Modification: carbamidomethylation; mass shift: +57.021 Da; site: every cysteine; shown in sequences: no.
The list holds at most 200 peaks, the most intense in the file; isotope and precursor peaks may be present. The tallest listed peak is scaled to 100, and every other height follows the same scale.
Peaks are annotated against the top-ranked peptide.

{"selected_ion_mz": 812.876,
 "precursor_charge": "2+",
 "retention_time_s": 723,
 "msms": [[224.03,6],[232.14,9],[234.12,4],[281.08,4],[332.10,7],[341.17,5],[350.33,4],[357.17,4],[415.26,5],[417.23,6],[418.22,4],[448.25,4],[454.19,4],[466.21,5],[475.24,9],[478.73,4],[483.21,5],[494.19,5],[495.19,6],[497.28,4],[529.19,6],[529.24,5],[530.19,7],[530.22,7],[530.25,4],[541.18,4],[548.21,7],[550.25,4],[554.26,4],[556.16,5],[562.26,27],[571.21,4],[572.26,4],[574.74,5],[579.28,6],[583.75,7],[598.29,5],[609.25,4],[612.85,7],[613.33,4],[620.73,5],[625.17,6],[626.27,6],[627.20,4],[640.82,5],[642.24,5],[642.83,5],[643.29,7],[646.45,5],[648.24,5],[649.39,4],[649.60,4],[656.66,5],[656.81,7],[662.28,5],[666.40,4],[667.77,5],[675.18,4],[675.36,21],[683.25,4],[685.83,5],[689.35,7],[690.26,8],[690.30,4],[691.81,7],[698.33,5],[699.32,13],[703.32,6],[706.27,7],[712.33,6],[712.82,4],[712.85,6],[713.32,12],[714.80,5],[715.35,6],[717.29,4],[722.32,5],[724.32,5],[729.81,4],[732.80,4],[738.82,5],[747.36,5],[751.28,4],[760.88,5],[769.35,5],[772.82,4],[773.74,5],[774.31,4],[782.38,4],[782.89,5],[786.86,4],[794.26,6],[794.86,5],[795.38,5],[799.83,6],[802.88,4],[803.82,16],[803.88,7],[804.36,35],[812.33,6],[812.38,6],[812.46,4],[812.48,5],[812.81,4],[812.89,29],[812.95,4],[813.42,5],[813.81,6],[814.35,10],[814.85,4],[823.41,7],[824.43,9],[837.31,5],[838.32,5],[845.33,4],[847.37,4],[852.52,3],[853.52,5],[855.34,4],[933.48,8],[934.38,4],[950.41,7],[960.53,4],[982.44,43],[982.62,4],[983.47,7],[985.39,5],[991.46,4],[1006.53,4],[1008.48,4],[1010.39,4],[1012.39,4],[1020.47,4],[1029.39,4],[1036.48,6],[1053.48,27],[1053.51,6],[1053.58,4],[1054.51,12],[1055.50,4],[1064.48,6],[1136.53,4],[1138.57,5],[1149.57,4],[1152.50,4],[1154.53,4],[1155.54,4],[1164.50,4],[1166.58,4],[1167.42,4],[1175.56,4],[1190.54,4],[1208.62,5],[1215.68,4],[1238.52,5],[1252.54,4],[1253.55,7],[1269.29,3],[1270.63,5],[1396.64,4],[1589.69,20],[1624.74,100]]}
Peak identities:
* 1624.74 = parent
* 982.44 = y8
* 804.36 = parent-NH3 2+
* 1053.48 = y9
* 562.26 = y5
* 675.36 = y6
* 475.24 = y4
* 232.14 = y2
* 803.88 = parent-H2O 2+
* 950.41 = b8
* 643.29 = b6
* 626.27 = b6-NH3
* 1036.48 = y9-NH3
* 483.21 = y8-NH3 2+
* 690.30 = y12-NH3 2+
* 1154.53 = y10
* 572.26 = b5
* 418.22 = y3
* 454.19 = b4-NH3
* 357.17 = b3
* 1136.53 = y10-H2O
* 554.26 = b5-H2O
* 1155.54 = y10 isotope
* 1396.64 = y12
Best hit: LDQNTACFISGWGR
Estimated confidence: 99%
Mods: only the fixed ones
Theoretical neutral mass: 1623.7464 Da
Explained intensity: 32%
Cleavages seen: 10 of 13
Protein's organism: Mus musculus
Precursor neutral mass: 1623.737 Da

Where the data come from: Taxon: Mus musculus. The study maps the interaction partners of the meiotic protein TESMIN in mouse testicular germ cells. Transgenic mice expressing TESMIN fused to BioID2 or TurboID, on Tesmin knockout or heterozygous backgrounds, were compared with wild type. Anti-FLAG immunoprecipitation and streptavidin pull-down of biotinylated proteins were followed by mass spectrometry; biotin was supplied in culture medium or by injection. The digesting enzyme was trypsin. The mass spectrometer was timsTOF Pro.